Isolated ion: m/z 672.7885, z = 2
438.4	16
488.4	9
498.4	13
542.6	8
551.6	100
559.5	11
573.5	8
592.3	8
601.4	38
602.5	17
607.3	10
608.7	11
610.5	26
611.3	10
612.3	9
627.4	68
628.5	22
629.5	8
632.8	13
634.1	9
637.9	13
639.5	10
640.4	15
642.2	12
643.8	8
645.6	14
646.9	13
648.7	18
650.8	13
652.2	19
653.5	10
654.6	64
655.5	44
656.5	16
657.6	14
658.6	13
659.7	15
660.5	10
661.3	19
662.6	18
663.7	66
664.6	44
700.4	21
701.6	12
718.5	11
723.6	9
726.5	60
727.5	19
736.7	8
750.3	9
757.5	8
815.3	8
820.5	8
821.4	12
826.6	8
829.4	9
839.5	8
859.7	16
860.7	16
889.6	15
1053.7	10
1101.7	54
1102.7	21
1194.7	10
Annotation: y4 at 498.4, y5 at 627.4, y6 at 726.5, y7 at 889.6, y9 at 1101.7, y9++ at 551.6, b6 at 718.5, b4-H2O at 438.4, b5-H2O at 601.4, b6-H2O at 700.4, b7-H2O at 829.4, b10-H2O at 1194.7, parent-H2O++ at 663.7, b5-H2O isotope at 602.5, y5 isotope at 628.5, b6-H2O isotope at 701.6, y6 isotope at 727.5, y9 isotope at 1102.7
Top candidate: ENPDYVEDHLN
Probability: 0.99
Modifications: none
Theoretical neutral mass: 1343.5630 Da
Precursor error: -0.4 ppm
Share of listed intensity explained: 46%
Backbone bonds with an ion: 5 of 10
Residues the ladder does not order: E1-N2, P3-D4, D8-N11

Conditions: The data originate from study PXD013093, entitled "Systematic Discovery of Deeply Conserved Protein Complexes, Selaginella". Source species: Selaginella moellendorffii. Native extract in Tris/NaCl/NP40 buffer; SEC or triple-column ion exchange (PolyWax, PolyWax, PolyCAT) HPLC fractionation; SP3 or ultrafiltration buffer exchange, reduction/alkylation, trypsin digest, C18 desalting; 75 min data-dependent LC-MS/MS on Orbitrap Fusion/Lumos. The sample: run type: fraction series; material: green tissue; extract: native protein extract, size exclusion chromatography; fraction: SEC fraction 12. Proteins were subjected to digestion with trypsin. These spectra were measured on Orbitrap Fusion Lumos. Fragment masses are of low resolution, good to about 0.5 m/z.